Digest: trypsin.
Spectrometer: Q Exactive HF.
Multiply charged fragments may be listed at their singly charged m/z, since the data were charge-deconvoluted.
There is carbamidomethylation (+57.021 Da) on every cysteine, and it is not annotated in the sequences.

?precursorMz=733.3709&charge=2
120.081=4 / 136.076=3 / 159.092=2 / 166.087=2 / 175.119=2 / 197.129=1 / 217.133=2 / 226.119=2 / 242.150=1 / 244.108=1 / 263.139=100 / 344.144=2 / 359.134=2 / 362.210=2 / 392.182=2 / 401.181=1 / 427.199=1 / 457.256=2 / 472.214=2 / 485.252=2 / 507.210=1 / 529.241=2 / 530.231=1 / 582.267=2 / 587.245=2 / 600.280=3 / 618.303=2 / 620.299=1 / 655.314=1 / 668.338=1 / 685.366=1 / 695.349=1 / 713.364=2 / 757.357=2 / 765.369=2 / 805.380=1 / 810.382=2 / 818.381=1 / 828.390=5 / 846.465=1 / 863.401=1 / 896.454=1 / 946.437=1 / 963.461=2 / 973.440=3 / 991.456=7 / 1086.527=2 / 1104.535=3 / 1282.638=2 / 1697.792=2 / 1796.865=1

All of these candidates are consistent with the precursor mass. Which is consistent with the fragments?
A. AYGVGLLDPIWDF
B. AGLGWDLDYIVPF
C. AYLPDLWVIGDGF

B: AGLGWDLDYIVPF. A count of matched b and y ions gives 1 for A, 10 for B and 1 for C.

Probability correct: 0.99
Annotated peaks: 120.081 = Imm-F, 136.076 = Imm-Y, 159.092 = Imm-W, 166.087 = y1, 197.129 = internal VP, 242.150 = b3, 244.108 = internal GW, 263.139 = y2, 344.144 = internal DLD, 359.134 = internal GWD, 362.210 = y3, 392.182 = internal LDY, 457.256 = a5, 485.252 = b5, 507.210 = internal DLDY, 582.267 = b6-H2O, 600.280 = b6, 685.366 = a7, 695.349 = b7-H2O, 713.364 = b7, 810.382 = b8-H2O, 828.390 = b8, 963.461 = a9, 973.440 = b9-H2O, 991.456 = b9, 1086.527 = b10-H2O, 1104.535 = b10, 1282.638 = b12-H2O